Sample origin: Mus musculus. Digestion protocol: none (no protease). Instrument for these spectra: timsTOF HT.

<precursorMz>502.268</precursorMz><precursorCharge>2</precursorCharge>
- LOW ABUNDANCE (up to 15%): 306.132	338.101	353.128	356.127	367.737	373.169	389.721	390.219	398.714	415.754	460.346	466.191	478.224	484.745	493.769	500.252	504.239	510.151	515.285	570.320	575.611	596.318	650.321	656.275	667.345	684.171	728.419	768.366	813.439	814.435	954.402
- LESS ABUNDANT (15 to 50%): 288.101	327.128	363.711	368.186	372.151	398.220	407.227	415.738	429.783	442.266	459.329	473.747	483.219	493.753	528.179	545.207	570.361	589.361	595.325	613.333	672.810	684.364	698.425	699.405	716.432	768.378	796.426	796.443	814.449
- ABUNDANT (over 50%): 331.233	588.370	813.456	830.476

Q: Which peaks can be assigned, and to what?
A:
331.233  y3
459.329  y4
588.370  y5
716.432  y6
830.476  y7
415.738  y7^2
288.101  b2
545.207  b4
570.361  y5-18
698.425  y6-18
699.405  y6-17
813.439  y7-17
407.227  y7-17^2
528.179  b4-17
656.275  b5-17
768.366  b6-18
493.753  precursor-17^2
372.151  int. NQE
442.266  int. EKLA
814.435  y7-17 M+1

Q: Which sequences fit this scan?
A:
  (+42.01)-MNQEKLAK (99%)